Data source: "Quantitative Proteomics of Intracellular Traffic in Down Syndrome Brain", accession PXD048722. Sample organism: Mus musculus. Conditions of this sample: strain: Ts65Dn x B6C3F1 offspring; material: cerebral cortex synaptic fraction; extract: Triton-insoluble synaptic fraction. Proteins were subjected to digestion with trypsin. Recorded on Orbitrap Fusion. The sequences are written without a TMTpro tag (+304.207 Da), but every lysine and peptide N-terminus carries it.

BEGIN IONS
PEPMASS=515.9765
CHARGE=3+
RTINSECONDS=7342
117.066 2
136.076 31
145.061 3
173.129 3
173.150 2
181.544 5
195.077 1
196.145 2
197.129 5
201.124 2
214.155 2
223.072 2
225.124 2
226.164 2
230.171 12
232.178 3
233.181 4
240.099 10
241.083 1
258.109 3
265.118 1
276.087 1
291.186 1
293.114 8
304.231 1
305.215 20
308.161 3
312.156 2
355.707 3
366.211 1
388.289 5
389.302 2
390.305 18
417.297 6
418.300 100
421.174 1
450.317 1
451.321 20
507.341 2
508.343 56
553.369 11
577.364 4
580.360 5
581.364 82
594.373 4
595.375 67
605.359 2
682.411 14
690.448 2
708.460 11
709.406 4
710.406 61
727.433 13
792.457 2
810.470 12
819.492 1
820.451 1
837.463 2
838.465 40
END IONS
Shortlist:
1. LYEQLSGK (prob. 0.99)
Formula: C58[13C]14H118N12[15N]4O20
Error: +1.1 ppm
Source protein: Phosphatidylethanolamine-binding protein 1 (Pebp1, P70296)
Organism: Mus musculus
Precursor neutral mass: 1544.908 Da
Order taken from the database: none
Fragment assignments: {"451.321": "y1", "226.164": "y1++", "508.343": "y2", "595.375": "y3", "708.460": "y4", "418.300": "b1", "581.364": "b2", "710.406": "b3", "838.465": "b4", "577.364": "y3-H2O", "690.448": "y4-H2O", "819.492": "y5-NH3", "820.451": "b4-H2O", "390.305": "a1", "553.369": "a2", "682.411": "a3", "810.470": "a4", "117.066": "int(SG-CO)", "145.061": "int(SG)", "173.129": "int(LS-CO)", "201.124": "int(LS)", "240.099": "int(EQ-H2O)", "258.109": "int(EQ)", "265.118": "int(YE-CO)", "293.114": "int(YE)", "421.174": "int(YEQ)", "136.076": "Imm-Y", "305.215": "whole tag"}